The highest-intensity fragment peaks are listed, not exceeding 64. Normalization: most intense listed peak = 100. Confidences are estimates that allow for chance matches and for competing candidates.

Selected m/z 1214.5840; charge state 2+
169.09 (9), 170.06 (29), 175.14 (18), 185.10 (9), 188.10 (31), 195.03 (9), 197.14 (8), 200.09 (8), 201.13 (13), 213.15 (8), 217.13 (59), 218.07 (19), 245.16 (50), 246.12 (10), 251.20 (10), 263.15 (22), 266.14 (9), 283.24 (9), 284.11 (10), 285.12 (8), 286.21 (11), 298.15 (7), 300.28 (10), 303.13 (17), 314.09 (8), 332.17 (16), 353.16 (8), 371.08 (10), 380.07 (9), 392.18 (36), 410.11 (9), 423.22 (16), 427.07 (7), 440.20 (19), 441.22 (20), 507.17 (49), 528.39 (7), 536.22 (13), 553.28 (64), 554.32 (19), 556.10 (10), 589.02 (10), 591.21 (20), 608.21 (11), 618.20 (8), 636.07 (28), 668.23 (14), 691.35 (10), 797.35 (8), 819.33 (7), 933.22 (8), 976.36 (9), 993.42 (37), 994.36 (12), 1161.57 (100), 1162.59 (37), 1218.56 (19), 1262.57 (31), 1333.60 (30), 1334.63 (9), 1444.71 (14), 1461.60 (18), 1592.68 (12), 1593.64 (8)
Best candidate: LSPFFDEMQATPAPVEDIHGAR (99%)
Modifications: none
Elemental formula: C108H162N28O34S
Monoisotopic mass: 2427.1529 Da
Matched intensity: 48%
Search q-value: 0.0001
Organism: Escherichia coli
Stretches of unproven order: L1-S2, F4-E7, P12-A13, P14-V15
Fragment ions:
169.09 9 none
170.06 29 none
175.14 18 y1
185.10 9 none
188.10 31 none
195.03 9 none
197.14 8 none
200.09 8 none
201.13 13 b2
213.15 8 none
217.13 59 none
218.07 19 none
245.16 50 none
246.12 10 y2
251.20 10 none
263.15 22 none
266.14 9 none
283.24 9 none
284.11 10 none
285.12 8 none
286.21 11 y3-NH3
298.15 7 b3
300.28 10 none
303.13 17 y3
314.09 8 none
332.17 16 none
353.16 8 none
371.08 10 none
380.07 9 none
392.18 36 none
410.11 9 none
423.22 16 y4-NH3
427.07 7 b4-H2O
440.20 19 y4
441.22 20 none
507.17 49 none
528.39 7 none
536.22 13 y5-NH3
553.28 64 y5
554.32 19 y5 isotope
556.10 10 none
589.02 10 none
591.21 20 none
608.21 11 none
618.20 8 none
636.07 28 none
668.23 14 y6
691.35 10 none
797.35 8 y7
819.33 7 b7-NH3
933.22 8 none
976.36 9 y9-NH3
993.42 37 y9
994.36 12 y9 isotope
1161.57 100 y11
1162.59 37 y11 isotope
1218.56 19 none
1262.57 31 y12
1333.60 30 y13
1334.63 9 y13 isotope
1444.71 14 y14-NH3
1461.60 18 y14
1592.68 12 y15
1593.64 8 y15 isotope

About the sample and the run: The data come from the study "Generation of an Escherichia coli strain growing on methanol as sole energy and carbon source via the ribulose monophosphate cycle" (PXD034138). The material is from Escherichia coli. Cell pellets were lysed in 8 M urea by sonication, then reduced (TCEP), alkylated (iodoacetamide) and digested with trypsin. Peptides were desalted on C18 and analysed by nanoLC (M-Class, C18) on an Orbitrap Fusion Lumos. The enzyme used for digestion was trypsin. Source instrument: Orbitrap Fusion Lumos. Low-resolution MS/MS; allow 0.5 m/z on fragment masses.